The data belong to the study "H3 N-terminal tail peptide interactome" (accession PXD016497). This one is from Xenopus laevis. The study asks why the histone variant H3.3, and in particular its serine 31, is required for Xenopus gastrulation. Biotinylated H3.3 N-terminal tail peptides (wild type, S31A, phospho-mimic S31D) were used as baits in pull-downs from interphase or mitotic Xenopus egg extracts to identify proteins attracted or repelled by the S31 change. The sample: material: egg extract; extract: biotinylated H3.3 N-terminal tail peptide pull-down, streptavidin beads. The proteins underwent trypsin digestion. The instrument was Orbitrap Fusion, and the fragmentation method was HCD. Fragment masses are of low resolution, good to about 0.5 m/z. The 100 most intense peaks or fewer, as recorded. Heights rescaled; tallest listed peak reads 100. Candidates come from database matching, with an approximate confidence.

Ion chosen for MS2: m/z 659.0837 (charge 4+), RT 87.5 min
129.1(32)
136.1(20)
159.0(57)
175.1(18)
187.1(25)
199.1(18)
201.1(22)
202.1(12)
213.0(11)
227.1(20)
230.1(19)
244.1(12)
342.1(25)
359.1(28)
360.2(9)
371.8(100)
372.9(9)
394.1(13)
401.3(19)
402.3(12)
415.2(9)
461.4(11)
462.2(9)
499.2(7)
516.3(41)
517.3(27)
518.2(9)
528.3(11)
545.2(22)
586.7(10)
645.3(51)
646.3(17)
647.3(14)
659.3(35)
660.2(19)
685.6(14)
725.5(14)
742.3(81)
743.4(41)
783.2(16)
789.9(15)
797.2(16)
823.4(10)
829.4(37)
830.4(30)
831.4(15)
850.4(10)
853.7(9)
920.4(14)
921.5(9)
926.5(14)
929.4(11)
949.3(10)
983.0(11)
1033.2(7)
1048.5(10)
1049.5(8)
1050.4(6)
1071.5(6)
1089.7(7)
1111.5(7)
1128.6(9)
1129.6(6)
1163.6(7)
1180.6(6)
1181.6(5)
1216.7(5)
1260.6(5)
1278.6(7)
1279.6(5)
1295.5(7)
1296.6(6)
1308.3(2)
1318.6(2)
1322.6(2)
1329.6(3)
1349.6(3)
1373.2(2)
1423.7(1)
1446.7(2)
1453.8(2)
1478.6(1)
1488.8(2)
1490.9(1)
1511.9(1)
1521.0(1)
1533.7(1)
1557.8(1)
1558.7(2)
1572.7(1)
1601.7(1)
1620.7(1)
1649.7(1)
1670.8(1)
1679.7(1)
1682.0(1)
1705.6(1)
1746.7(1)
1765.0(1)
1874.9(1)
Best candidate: NDEWIKFDDDKVSIVSPEDILR
Match probability: 99%
Molecular formula: C117H181N29O40
Precursor mass error: +1.4 ppm
Explained intensity: 53%
Backbone bonds with an ion: 15 of 21
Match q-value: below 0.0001
Protein match: Ubiquitin carboxyl-terminal hydrolase (XELAEV_18031896mg, A0A974CQ80)
Annotation:
* 371.8 = y6²⁺
* 742.3 = y6
* 159.0 = W immonium
* 645.3 = y5
* 743.4 = y6 13C
* 516.3 = y4
* 829.4 = y7
* 359.1 = b3
* 342.1 = b3-NH3
* 545.2 = b4
* 201.1 = y3²⁺
* 401.3 = y3
* 230.1 = b2
* 175.1 = y1
* 646.3 = y5 13C
* 797.2 = b13²⁺
* 213.0 = b2-NH3
* 1048.5 = b8
* 853.7 = b14²⁺
* 415.2 = y7²⁺
* 1128.6 = y10
* 360.2 = b3 13C
* 1049.5 = b8 13C
* 499.2 = y4-NH3
* 1278.6 = b10
* 1111.5 = y10-NH3
* 1163.6 = b9
* 1129.6 = y10 13C
* 1279.6 = b10 13C